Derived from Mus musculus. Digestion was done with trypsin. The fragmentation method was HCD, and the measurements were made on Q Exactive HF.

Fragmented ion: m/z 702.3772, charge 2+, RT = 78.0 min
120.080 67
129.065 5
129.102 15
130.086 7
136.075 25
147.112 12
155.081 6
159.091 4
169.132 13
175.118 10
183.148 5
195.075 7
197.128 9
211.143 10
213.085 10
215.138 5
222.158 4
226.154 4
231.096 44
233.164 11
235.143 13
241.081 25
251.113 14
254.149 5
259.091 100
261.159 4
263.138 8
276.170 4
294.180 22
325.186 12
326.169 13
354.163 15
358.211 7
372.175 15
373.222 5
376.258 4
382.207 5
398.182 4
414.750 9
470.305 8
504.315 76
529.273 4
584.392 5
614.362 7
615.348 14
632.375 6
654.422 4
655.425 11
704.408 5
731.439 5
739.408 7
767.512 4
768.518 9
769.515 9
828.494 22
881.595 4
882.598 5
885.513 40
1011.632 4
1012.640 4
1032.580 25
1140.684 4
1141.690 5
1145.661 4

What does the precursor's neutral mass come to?
1402.740 Da; that is (m/z − 1.00728) times 2.

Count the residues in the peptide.
The peptide has 12 residues.

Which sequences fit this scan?
EEIFGPVQPLFK, 99%

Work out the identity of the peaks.
120.080 imm(F) | 129.102 y1-H2O | 130.086 y1-NH3 | 147.112 y1 | 155.081 GP internal | 169.132 PV-CO internal | 183.148 PL-CO internal | 197.128 PV internal | 211.143 PL internal | 231.096 a2 | 233.164 IF-CO internal | 241.081 b2-H2O | 254.149 GPV internal | 259.091 b2 | 261.159 IF internal | 276.170 y2-H2O | 294.180 y2 | 325.186 PVQ internal | 354.163 b3-H2O | 358.211 PLF internal | 372.175 b3 | 382.207 GPVQ internal | 414.750 y7²⁺ | 504.315 y4 | 615.348 y5-NH3 | 632.375 y5 | 731.439 y6 | 828.494 y7 | 885.513 y8 | 1032.580 y9 | 1145.661 y10

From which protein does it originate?
Aldehyde dehydrogenase X, mitochondrial (Aldh1b1, Q9CZS1), residues 417 to 428.

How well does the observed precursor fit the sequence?
The theoretical m/z is 702.3821, which gives an error of -7.0 ppm.